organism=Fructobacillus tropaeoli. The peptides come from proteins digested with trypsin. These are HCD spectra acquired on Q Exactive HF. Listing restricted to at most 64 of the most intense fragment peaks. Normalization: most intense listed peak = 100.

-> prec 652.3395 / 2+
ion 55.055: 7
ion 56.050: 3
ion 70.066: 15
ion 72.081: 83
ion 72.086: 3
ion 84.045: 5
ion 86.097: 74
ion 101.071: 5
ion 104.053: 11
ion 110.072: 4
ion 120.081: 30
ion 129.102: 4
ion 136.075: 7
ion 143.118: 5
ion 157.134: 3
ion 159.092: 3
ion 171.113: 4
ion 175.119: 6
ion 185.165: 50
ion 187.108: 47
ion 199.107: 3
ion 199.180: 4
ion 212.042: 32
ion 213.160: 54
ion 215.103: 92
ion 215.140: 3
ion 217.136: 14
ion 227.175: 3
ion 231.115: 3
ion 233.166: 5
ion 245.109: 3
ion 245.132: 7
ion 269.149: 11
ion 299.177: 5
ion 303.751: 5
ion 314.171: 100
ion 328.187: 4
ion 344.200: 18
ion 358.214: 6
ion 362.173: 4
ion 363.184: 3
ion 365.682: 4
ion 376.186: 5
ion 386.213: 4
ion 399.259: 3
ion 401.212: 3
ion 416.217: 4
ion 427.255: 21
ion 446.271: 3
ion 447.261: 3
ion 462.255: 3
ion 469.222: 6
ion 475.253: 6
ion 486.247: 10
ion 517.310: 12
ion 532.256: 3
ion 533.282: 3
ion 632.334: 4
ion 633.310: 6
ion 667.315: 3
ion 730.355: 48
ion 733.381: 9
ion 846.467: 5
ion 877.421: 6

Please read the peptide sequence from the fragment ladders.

The neutral mass is 1302.664 Da for the 2+ precursor at m/z 652.3395.

The y series is read from the C-terminus and starts from water plus a proton (19.018):
y2 245.109: +226.091 = a gap consistent with E + P
y3 401.212: +156.103 = R
y4 532.256: +131.044 = M
y5 633.310: +101.054 = T
y6 730.355: +97.045 = P
y7 877.421: +147.066 = F
Final y -> MH+: 426.25 = a stretch of undetermined residues

b ladder from the N-terminus, baseline proton = 1.007:
b2 215.103: +214.096 = a gap consistent with D + V
b3 314.171: +99.068 = V
b4 427.255: +113.084 = L/I

That gives <gap 214.096>VLFPTMR<gap 226.091>; these steps do not settle the rest. Mass does not tell L from I, so L stands for either.

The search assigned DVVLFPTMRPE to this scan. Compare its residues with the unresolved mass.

Gap 214.096 -> DV (214.095)
Gap 226.091 -> PE (226.095)
Total: 1302.664 Da calculated, 1302.664 Da from the precursor.

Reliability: 0.99
Assigned peaks: immonium P 70.066 | immonium V 72.081 | immonium E-H2O 84.045 | immonium L/I 86.097 | immonium M 104.053 | immonium F 120.081 | int. PT-CO 171.113 | int. VL-CO 185.165 | a2+ 187.108 | int. PT 199.107 | int. VL 213.160 | b2+ 215.103 | y2+ 245.109 | b3+ 314.171 | int. LFP 358.214 | y6++ 365.682 | a4+ 399.259 | y3+ 401.212 | b4+ 427.255 | int. PTMR 486.247 | y4+ 532.256 | y5+ 633.310 | y6+ 730.355 | y7+ 877.421